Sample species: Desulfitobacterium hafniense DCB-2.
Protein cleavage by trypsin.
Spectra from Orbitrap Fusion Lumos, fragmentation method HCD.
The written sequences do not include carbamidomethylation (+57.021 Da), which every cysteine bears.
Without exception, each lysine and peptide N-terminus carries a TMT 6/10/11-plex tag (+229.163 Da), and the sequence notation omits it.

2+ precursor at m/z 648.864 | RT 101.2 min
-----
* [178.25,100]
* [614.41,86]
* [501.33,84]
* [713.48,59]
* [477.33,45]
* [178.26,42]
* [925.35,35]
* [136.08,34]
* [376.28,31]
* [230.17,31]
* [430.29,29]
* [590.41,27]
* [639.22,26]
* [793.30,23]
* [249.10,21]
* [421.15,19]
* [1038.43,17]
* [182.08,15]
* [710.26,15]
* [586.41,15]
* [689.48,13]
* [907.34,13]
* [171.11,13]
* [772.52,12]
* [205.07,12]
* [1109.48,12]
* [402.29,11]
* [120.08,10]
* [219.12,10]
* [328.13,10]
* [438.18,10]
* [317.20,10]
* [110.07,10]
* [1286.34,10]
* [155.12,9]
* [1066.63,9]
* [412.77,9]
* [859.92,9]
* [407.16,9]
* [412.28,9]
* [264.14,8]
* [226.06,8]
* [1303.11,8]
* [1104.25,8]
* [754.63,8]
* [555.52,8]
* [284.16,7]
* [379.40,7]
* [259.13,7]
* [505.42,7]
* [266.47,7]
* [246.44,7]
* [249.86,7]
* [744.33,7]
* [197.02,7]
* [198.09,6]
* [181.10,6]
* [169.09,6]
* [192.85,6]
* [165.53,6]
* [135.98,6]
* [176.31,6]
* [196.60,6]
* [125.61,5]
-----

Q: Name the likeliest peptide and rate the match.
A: SIALVPTM(ox)GY (90%); else SIALVP(ox)TMGY (5%)

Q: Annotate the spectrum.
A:
136.08  imm(Y)
182.08  y1
230.17  whole tag
317.20  b1
402.29  a2
412.28  b2-H2O
430.29  b2
501.33  b3
586.41  a4
614.41  b4
713.48  b5

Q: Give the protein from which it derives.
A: Pantothenate synthetase (panC, B8FZE0), residues 23 to 32.

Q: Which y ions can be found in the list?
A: y1.

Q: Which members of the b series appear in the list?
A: b1, b2, b3, b4 and b5.

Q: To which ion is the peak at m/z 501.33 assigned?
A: m/z 501.33 corresponds to b3, i.e. the first 3 residues (SIA), charge 1+.